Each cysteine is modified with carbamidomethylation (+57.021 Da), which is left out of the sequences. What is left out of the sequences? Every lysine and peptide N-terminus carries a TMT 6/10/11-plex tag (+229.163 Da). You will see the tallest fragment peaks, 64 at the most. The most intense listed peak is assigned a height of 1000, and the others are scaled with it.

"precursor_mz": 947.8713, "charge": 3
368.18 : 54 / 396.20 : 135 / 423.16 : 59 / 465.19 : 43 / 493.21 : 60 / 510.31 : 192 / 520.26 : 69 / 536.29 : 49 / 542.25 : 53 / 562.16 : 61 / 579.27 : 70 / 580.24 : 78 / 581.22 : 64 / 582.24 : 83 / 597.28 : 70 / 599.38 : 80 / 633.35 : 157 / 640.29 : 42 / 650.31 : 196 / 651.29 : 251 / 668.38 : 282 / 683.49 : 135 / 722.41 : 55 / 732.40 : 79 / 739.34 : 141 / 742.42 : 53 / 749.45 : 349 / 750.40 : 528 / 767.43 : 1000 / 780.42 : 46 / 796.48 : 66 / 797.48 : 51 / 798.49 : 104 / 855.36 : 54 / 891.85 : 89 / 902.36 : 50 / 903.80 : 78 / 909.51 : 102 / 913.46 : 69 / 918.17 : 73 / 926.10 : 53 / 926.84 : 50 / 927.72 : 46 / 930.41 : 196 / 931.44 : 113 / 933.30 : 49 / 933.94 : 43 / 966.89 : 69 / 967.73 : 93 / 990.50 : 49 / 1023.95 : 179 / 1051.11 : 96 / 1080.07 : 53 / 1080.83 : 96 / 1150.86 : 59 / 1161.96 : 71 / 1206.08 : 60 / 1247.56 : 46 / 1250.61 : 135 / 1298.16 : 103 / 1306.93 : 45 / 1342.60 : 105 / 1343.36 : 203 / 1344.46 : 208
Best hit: LAQSISCEESQIKLIYSGK
Conf.: confident, 99%
Mods: only the fixed ones
Calculated monoisotopic mass: 2840.5926 Da
Mass error: -0.2 ppm
Explained intensity: 29%
Protein: UV excision repair protein RAD23 (RAD23, P32628)
Protein positions: 31-49
Taxon: Saccharomyces cerevisiae
Precursor neutral mass: 2840.592 Da
Peak annotations:
| m/z | ion |
|---|---|
| 396.20 | b2-H2O |
| 520.26 | y3 |
| 542.25 | b3 |
| 683.49 | y4 |
| 742.42 | b5 |
| 767.43 | y16^3 |
| 796.48 | y5 |
| 798.49 | y10^2 |
| 909.51 | y6 |
| 1023.95 | b14^2 |
| 1080.07 | b15^2 |
| 1150.86 | y16^2 |
| 1247.56 | b9 |
| 1250.61 | y18^2 |

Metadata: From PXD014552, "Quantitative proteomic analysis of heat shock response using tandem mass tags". The material is from Saccharomyces cerevisiae. The sample: run type: fraction series; method: TMT 2-plex, multinotch SPS-MS3, Orbitrap Fusion; fraction: super-fraction 12. The fragment scans are low resolution (about ±0.5 m/z).